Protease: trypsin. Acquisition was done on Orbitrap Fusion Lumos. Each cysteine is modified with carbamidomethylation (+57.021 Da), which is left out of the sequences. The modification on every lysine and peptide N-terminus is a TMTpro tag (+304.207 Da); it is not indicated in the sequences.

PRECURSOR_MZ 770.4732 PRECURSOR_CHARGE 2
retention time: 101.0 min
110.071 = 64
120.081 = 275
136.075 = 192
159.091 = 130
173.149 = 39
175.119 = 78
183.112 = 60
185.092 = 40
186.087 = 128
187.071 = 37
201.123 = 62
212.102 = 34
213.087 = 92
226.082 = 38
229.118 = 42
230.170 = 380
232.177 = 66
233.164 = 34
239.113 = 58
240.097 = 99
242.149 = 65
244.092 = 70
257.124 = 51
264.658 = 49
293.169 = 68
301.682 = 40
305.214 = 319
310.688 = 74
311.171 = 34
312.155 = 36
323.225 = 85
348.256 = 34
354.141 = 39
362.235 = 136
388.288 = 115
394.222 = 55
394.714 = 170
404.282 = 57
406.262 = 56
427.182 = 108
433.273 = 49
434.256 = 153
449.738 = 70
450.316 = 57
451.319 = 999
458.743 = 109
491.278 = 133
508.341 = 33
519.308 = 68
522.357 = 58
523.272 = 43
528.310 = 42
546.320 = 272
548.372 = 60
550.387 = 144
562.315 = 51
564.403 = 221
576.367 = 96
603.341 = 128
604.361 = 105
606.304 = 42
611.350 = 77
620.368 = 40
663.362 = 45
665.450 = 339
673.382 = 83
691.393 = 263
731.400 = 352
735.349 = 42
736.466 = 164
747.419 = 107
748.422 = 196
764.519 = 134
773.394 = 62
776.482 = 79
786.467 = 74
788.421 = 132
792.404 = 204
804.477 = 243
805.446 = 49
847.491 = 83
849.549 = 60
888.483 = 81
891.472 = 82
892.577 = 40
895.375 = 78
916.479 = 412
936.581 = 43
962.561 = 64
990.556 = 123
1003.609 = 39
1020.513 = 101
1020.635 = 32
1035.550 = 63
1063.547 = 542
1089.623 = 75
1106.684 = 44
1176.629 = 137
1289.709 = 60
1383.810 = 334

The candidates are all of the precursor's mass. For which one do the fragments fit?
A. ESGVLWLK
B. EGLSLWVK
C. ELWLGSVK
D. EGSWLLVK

Answer: B
b and y ions with a match: 5 for A, 13 for B, 6 for C and 7 for D.

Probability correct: 99%
Annotation:
451.32: y1+
305.21: whole tag
691.39: b4+
804.48: b5+
736.47: y3+
434.26: b1+
550.39: y2+
491.28: b2+
159.09: Imm-W
990.56: b6+
604.36: b3+
576.37: a3+
673.38: b4-H2O+
776.48: a5+
1089.62: b7+
786.47: b5-H2O+
962.56: a6+
849.55: y4+
406.26: a1+
1106.68: y7+
936.58: y5+
Likely co-fragmented peptide: GPSGQGQFLIQQVTLK, charge 3, m/z 770.45; its peaks: b3+ 546.32, y2+ 564.40, b4+ 603.34, y3+ 665.45, b5+ 731.40, y4+ 764.52, b6+ 788.42, y5+ 892.58, b7+ 916.48, y6+ 1020.64, b8+ 1063.55, b9+ 1176.63, b10+ 1289.71